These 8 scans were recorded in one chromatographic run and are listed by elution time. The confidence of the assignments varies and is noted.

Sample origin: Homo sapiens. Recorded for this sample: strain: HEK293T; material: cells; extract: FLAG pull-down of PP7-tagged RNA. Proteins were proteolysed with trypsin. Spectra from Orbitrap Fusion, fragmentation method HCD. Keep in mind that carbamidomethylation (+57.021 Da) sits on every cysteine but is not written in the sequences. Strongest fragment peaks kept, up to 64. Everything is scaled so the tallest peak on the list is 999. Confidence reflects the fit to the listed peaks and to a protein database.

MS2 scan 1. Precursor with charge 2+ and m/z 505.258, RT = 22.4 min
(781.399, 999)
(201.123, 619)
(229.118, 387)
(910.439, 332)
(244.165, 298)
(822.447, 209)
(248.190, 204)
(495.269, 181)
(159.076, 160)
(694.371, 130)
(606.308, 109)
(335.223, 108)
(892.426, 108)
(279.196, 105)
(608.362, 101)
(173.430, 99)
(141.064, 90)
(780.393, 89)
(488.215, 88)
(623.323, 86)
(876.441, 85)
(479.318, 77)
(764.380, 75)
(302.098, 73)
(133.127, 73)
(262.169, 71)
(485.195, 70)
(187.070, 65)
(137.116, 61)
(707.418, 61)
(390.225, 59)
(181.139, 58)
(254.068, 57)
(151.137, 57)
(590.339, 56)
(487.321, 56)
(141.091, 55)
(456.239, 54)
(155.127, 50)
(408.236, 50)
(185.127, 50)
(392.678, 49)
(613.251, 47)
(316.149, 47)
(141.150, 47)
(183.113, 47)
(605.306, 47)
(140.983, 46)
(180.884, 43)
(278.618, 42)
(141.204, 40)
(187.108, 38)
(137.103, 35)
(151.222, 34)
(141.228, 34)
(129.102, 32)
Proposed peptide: VESAQSEQK[Label:2H(4)]
How sure: confident
Annotation:
(781.399, 999) y(7)
(201.123, 619) a(2)
(229.118, 387) b(2)
(910.439, 332) y(8)
(244.165, 298) ?
(822.447, 209) ?
(248.190, 204) ?
(495.269, 181) y(4)
(159.076, 160) SA internal
(694.371, 130) y(6)
(606.308, 109) y(5)-NH3
(335.223, 108) ?
(892.426, 108) y(8)-H2O
(279.196, 105) y(2)
(608.362, 101) ?
(173.430, 99) ?
(141.064, 90) SA-H2O internal
(780.393, 89) ?
(488.215, 88) ?
(623.323, 86) y(5)
(876.441, 85) ?
(479.318, 77) ?
(764.380, 75) y(7)-NH3
(302.098, 73) ?
(133.127, 73) y(1)-H2O
(262.169, 71) y(2)-NH3
(485.195, 70) ?
(187.070, 65) ?
(137.116, 61) ?
(707.418, 61) ?
(390.225, 59) y(3)-H2O
(181.139, 58) ?
(254.068, 57) ?
(151.137, 57) y(1)
(590.339, 56) ?
(487.321, 56) ?
(141.091, 55) ?
(456.239, 54) ?
(155.127, 50) ?
(408.236, 50) y(3)
(185.127, 50) ?
(392.678, 49) ?
(613.251, 47) ?
(316.149, 47) b(3)
(141.150, 47) ?
(183.113, 47) ?
(605.306, 47) ?
(140.983, 46) ?
(180.884, 43) ?
(278.618, 42) ?
(141.204, 40) ?
(187.108, 38) ?
(137.103, 35) ?
(151.222, 34) ?
(141.228, 34) ?
(129.102, 32) ?

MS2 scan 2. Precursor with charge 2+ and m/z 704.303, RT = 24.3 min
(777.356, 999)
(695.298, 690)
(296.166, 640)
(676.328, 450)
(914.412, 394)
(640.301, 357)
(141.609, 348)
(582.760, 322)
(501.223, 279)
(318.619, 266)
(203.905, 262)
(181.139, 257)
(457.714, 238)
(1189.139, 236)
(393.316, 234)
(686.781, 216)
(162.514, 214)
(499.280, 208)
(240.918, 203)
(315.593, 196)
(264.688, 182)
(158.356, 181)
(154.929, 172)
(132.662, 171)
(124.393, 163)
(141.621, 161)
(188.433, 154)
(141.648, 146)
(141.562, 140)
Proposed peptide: ENYSHHTQDDR[Label:13C(6)]
How sure: confident
Annotation:
(777.356, 999) y(6)
(695.298, 690) precursor-H2O^2+
(296.166, 640) y(2)
(676.328, 450) ?
(914.412, 394) y(7)
(640.301, 357) y(5)
(141.609, 348) ?
(582.760, 322) y(9)^2+
(501.223, 279) y(8)^2+
(318.619, 266) ?
(203.905, 262) ?
(181.139, 257) y(1)
(457.714, 238) y(7)^2+
(1189.139, 236) ?
(393.316, 234) ?
(686.781, 216) ?
(162.514, 214) ?
(499.280, 208) ?
(240.918, 203) ?
(315.593, 196) ?
(264.688, 182) ?
(158.356, 181) ?
(154.929, 172) ?
(132.662, 171) ?
(124.393, 163) ?
(141.621, 161) ?
(188.433, 154) ?
(141.648, 146) ?
(141.562, 140) ?

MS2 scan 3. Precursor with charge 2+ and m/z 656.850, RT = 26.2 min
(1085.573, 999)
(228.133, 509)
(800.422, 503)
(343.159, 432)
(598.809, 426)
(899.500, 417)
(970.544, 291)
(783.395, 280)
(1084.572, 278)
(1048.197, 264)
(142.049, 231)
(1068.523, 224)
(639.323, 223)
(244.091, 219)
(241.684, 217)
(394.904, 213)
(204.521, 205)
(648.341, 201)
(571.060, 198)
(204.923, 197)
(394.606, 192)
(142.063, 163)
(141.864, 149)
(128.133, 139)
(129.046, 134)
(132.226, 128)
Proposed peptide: VQDAVQQHQQK[Label:2H(4)]
How sure: leaning
Annotation:
(1085.573, 999) y(9)
(228.133, 509) b(2)
(800.422, 503) y(6)
(343.159, 432) b(3)
(598.809, 426) y(10)-NH3^2+
(899.500, 417) y(7)
(970.544, 291) y(8)
(783.395, 280) y(6)-NH3
(1084.572, 278) ?
(1048.197, 264) ?
(142.049, 231) ?
(1068.523, 224) y(9)-NH3
(639.323, 223) ?
(244.091, 219) QD internal
(241.684, 217) ?
(394.904, 213) ?
(204.521, 205) ?
(648.341, 201) precursor-NH3^2+
(571.060, 198) ?
(204.923, 197) ?
(394.606, 192) ?
(142.063, 163) ?
(141.864, 149) ?
(128.133, 139) ?
(129.046, 134) ?
(132.226, 128) ?

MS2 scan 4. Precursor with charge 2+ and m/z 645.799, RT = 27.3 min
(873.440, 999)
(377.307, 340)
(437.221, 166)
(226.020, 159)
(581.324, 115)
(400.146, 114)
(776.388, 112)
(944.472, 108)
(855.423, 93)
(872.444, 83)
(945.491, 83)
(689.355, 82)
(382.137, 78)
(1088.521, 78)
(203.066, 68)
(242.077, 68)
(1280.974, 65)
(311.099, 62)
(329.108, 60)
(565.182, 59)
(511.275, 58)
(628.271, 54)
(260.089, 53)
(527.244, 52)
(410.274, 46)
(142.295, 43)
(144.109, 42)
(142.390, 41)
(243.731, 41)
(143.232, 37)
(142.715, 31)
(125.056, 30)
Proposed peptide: SDGSAPSTSTASSK[Label:13C(6)15N(2)]
How sure: fairly confident
Annotation:
(873.440, 999) y(9)
(377.307, 340) ?
(437.221, 166) y(9)^2+
(226.020, 159) ?
(581.324, 115) ?
(400.146, 114) b(5)-H2O
(776.388, 112) y(8)
(944.472, 108) y(10)
(855.423, 93) y(9)-H2O
(872.444, 83) ?
(945.491, 83) ?
(689.355, 82) y(7)
(382.137, 78) ?
(1088.521, 78) y(12)
(203.066, 68) b(2)
(242.077, 68) b(3)-H2O
(1280.974, 65) ?
(311.099, 62) ?
(329.108, 60) b(4)-H2O
(565.182, 59) ?
(511.275, 58) ?
(628.271, 54) ?
(260.089, 53) b(3)
(527.244, 52) ?
(410.274, 46) ?
(142.295, 43) ?
(144.109, 42) ?
(142.390, 41) ?
(243.731, 41) ?
(143.232, 37) ?
(142.715, 31) ?
(125.056, 30) ?

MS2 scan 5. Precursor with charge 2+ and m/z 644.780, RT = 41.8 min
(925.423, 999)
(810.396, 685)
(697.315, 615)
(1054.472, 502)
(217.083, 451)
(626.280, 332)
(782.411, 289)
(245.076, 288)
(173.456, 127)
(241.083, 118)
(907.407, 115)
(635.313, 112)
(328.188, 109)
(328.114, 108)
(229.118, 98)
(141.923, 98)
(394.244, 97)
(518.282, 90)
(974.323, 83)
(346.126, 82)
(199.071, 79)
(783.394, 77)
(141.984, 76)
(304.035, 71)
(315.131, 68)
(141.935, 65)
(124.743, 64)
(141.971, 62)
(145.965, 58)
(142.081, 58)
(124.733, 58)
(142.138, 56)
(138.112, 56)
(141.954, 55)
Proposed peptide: AR[Label:13C(6)15N(4)]GDSEALDEES
How sure: fairly confident
Annotation:
(925.423, 999) b(9)
(810.396, 685) b(8)
(697.315, 615) b(7)
(1054.472, 502) b(10)
(217.083, 451) y(2)-H2O
(626.280, 332) b(6)
(782.411, 289) ?
(245.076, 288) DE internal
(173.456, 127) ?
(241.083, 118) ?
(907.407, 115) b(9)-H2O
(635.313, 112) ?
(328.188, 109) ?
(328.114, 108) ?
(229.118, 98) LD internal
(141.923, 98) ?
(394.244, 97) ?
(518.282, 90) ?
(974.323, 83) ?
(346.126, 82) y(3)-H2O
(199.071, 79) ?
(783.394, 77) ?
(141.984, 76) ?
(304.035, 71) ?
(315.131, 68) ?
(141.935, 65) ?
(124.743, 64) ?
(141.971, 62) ?
(145.965, 58) ?
(142.081, 58) ?
(124.733, 58) ?
(142.138, 56) ?
(138.112, 56) ?
(141.954, 55) ?

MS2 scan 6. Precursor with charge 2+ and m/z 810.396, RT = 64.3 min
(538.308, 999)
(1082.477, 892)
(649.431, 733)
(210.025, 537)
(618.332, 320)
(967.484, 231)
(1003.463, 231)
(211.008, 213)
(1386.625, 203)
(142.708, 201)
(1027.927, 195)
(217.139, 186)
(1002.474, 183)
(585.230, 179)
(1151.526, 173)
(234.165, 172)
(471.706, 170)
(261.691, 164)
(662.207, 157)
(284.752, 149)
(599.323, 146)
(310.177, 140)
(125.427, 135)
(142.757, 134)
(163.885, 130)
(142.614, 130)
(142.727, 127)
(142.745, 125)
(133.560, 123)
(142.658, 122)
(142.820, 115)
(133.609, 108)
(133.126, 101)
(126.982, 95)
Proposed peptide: AR[Label:13C(6)]PATDSFDDYPPR[Label:13C(6)]
How sure: tentative
Annotation:
(538.308, 999) y(4)
(1082.477, 892) b(10)
(649.431, 733) ?
(210.025, 537) ?
(618.332, 320) b(6)
(967.484, 231) ?
(1003.463, 231) ?
(211.008, 213) ?
(1386.625, 203) y(12)
(142.708, 201) ?
(1027.927, 195) ?
(217.139, 186) b(2)-NH3
(1002.474, 183) y(8)
(585.230, 179) ?
(1151.526, 173) ?
(234.165, 172) b(2)
(471.706, 170) ?
(261.691, 164) ?
(662.207, 157) ?
(284.752, 149) ?
(599.323, 146) ?
(310.177, 140) ?
(125.427, 135) ?
(142.757, 134) ?
(163.885, 130) ?
(142.614, 130) ?
(142.727, 127) ?
(142.745, 125) ?
(133.560, 123) ?
(142.658, 122) ?
(142.820, 115) ?
(133.609, 108) ?
(133.126, 101) ?
(126.982, 95) ?

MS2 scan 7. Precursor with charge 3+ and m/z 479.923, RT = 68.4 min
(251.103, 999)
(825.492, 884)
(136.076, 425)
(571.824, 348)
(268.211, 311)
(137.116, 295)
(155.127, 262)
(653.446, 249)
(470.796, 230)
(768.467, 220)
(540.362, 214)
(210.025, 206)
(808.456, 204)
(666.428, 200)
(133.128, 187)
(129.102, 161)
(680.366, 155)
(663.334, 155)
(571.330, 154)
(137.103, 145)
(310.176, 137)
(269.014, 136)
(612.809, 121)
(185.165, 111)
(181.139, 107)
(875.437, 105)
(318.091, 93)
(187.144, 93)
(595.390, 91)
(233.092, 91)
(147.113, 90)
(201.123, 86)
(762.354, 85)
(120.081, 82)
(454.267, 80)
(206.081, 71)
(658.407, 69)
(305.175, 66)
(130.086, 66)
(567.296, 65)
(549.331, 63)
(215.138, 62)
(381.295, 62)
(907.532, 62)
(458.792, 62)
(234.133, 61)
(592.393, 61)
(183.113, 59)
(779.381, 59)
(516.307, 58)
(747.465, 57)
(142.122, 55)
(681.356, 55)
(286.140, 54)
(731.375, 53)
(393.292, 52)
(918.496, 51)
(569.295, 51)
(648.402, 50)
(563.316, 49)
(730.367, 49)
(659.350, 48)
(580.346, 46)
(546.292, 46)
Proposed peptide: DYQDNK[Label:13C(6)15N(2)]ADVILK[Label:13C(6)15N(2)]
How sure: confident
Annotation:
(251.103, 999) a(2)
(825.492, 884) ?
(136.076, 425) Imm-Y
(571.824, 348) y(10)-NH3^2+
(268.211, 311) y(2)
(137.116, 295) y(1)-H2O
(155.127, 262) y(1)
(653.446, 249) ?
(470.796, 230) ?
(768.467, 220) ?
(540.362, 214) ?
(210.025, 206) ?
(808.456, 204) ?
(666.428, 200) y(6)
(133.128, 187) ?
(129.102, 161) ?
(680.366, 155) ?
(663.334, 155) ?
(571.330, 154) y(10)-H2O^2+
(137.103, 145) ?
(310.176, 137) ?
(269.014, 136) ?
(612.809, 121) ?
(185.165, 111) ?
(181.139, 107) ?
(875.437, 105) ?
(318.091, 93) ?
(187.144, 93) ?
(595.390, 91) y(5)
(233.092, 91) ?
(147.113, 90) ?
(201.123, 86) ?
(762.354, 85) ?
(120.081, 82) ?
(454.267, 80) ?
(206.081, 71) ?
(658.407, 69) ?
(305.175, 66) ?
(130.086, 66) ?
(567.296, 65) ?
(549.331, 63) ?
(215.138, 62) ?
(381.295, 62) y(3)
(907.532, 62) ?
(458.792, 62) y(8)^2+
(234.133, 61) ?
(592.393, 61) ?
(183.113, 59) ?
(779.381, 59) ?
(516.307, 58) y(9)^2+
(747.465, 57) ?
(142.122, 55) ?
(681.356, 55) ?
(286.140, 54) ADV internal
(731.375, 53) ?
(393.292, 52) ?
(918.496, 51) ?
(569.295, 51) ?
(648.402, 50) ?
(563.316, 49) ?
(730.367, 49) ?
(659.350, 48) ?
(580.346, 46) ?
(546.292, 46) ?

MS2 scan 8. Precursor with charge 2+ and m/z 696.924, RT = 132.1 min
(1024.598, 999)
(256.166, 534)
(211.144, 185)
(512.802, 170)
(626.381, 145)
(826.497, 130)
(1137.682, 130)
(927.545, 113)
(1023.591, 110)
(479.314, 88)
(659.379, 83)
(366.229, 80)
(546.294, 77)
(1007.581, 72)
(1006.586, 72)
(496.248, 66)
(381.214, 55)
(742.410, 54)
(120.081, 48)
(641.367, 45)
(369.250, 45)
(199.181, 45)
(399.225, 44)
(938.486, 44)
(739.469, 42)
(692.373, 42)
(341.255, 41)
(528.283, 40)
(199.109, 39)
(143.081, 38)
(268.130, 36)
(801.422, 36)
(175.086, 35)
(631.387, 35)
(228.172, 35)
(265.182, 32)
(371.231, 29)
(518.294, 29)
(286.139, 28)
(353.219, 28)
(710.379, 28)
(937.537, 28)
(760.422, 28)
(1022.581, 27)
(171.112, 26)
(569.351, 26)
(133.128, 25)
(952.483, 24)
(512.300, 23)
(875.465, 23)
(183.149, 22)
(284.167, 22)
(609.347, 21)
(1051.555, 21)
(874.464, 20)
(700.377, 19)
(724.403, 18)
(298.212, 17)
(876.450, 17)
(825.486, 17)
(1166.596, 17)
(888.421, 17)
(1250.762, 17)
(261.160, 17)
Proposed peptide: AAILPTSIFLTNK[Label:2H(4)]
How sure: confident
Annotation:
(1024.598, 999) y(9)
(256.166, 534) b(3)
(211.144, 185) LP internal
(512.802, 170) y(9)^2+
(626.381, 145) y(5)
(826.497, 130) y(7)
(1137.682, 130) y(10)
(927.545, 113) y(8)
(1023.591, 110) ?
(479.314, 88) y(4)
(659.379, 83) PTSIFL internal
(366.229, 80) y(3)
(546.294, 77) PTSIF internal
(1007.581, 72) y(9)-NH3
(1006.586, 72) y(9)-H2O
(496.248, 66) ?
(381.214, 55) ?
(742.410, 54) ?
(120.081, 48) Imm-F
(641.367, 45) ?
(369.250, 45) b(4)
(199.181, 45) ?
(399.225, 44) LPTS internal
(938.486, 44) ?
(739.469, 42) y(6)
(692.373, 42) ?
(341.255, 41) a(4)
(528.283, 40) ?
(199.109, 39) PT internal
(143.081, 38) b(2)
(268.130, 36) PTS-H2O internal
(801.422, 36) ?
(175.086, 35) ?
(631.387, 35) ?
(228.172, 35) a(3)
(265.182, 32) y(2)
(371.231, 29) ?
(518.294, 29) ?
(286.139, 28) PTS internal
(353.219, 28) ?
(710.379, 28) ?
(937.537, 28) ?
(760.422, 28) ?
(1022.581, 27) ?
(171.112, 26) PT-CO internal
(569.351, 26) ?
(133.128, 25) y(1)-H2O
(952.483, 24) ?
(512.300, 23) ?
(875.465, 23) ?
(183.149, 22) LP-CO internal
(284.167, 22) ?
(609.347, 21) ?
(1051.555, 21) ?
(874.464, 20) ?
(700.377, 19) ?
(724.403, 18) ?
(298.212, 17) AIL internal
(876.450, 17) ?
(825.486, 17) ?
(1166.596, 17) ?
(888.421, 17) ?
(1250.762, 17) y(11)
(261.160, 17) IF internal